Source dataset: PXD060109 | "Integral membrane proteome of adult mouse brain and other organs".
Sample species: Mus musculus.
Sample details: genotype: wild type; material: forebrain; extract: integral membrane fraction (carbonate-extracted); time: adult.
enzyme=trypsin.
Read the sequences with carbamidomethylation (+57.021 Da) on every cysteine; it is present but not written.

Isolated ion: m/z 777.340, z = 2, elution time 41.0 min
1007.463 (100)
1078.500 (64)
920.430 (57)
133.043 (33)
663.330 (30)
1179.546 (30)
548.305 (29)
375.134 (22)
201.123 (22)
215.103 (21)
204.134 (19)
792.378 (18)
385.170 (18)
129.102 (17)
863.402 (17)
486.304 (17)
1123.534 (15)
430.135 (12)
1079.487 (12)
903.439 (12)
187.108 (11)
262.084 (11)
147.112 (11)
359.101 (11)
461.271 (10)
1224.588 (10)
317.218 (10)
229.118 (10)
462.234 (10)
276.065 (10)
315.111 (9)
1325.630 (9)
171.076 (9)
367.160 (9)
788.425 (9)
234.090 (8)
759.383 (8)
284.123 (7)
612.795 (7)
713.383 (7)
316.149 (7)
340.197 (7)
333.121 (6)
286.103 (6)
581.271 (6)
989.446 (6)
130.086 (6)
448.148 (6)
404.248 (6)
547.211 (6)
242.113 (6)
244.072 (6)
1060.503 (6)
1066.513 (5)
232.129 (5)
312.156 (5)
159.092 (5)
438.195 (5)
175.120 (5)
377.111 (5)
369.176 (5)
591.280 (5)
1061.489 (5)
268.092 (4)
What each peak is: y1 147.112; y2 204.134; y3 317.218; y4 404.248; y5 461.271; y6 548.305; y7 663.330; y8 792.378; y9 863.402; y10 920.430; y11 1007.463; y12 1078.500; y13 1179.546; b2 215.103; b3 375.134; y1-18 129.102; y1-17 130.086; y11-18 989.446; y13-18^2 581.271; a2 187.108; int SL 201.123; int CT-28 234.090; int CT-18 244.072; int CT 262.084; int DC 276.065; int CTA-18 315.111; int CTA 333.121; int DCT-18 359.101; int DCT 377.111; int DCTA 448.148; imm C(cam) 133.043
Peptide call: VDCTASGAEN[Deamidated]SGSLGK
Match probability: 0.99
Lower-ranked matches: n/a
Mods: deamidation on N10
Formula: C60H100N18O28S
Calculated monoisotopic mass: 1552.6675 Da
From protein: G protein-regulated inducer of neurite outgrowth 1 (Gprin1, Q3UNH4)
Position in protein: 154-169
Precursor neutral mass: 1552.665 Da
Order taken from the database: V1-D2